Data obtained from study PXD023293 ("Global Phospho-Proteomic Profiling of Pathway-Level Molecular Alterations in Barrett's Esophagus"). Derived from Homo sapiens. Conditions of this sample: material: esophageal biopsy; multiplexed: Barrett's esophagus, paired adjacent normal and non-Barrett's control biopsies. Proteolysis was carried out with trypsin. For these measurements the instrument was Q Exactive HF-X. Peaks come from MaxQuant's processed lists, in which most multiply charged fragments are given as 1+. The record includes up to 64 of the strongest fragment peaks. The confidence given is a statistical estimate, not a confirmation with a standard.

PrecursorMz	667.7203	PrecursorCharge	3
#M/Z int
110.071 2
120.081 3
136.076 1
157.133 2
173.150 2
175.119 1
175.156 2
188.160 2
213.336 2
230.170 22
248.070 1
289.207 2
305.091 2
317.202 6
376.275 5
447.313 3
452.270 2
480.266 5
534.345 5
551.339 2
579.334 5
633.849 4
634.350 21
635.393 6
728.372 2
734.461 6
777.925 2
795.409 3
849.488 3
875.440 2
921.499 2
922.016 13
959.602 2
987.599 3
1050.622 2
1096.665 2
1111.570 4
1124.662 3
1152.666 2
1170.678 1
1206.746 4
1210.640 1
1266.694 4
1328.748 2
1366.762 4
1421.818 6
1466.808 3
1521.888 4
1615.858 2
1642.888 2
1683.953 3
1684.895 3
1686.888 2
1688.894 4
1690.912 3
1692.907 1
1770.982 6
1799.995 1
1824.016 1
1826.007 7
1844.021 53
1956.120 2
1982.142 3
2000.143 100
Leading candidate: [TMT6plex]-SYVSEK[TMT6plex]DVTSAK[TMT6plex] (prob. 99%)
Elemental formula: C80[13C]12H152N17[15N]3O28
Calculated monoisotopic mass: 2000.1399 Da
Precursor mass error: -0.4 ppm
Precursor neutral mass: 2000.139 Da
Stretches of unproven order: S4-E5
Matched peaks: 230.170 intact tag; 634.350 b7^2; 734.461 y5; 635.393 y4; 317.202 b1; 376.275 y1; 534.345 y3; 480.266 b2; 579.334 b3; 1206.746 y7; 1366.762 b8; 1521.888 y10; 447.313 y2; 849.488 y6; 795.409 b5; 1152.666 b6; 452.270 a2; 289.207 a1; 777.925 b10^2; 551.339 a3; 136.076 imm(Y)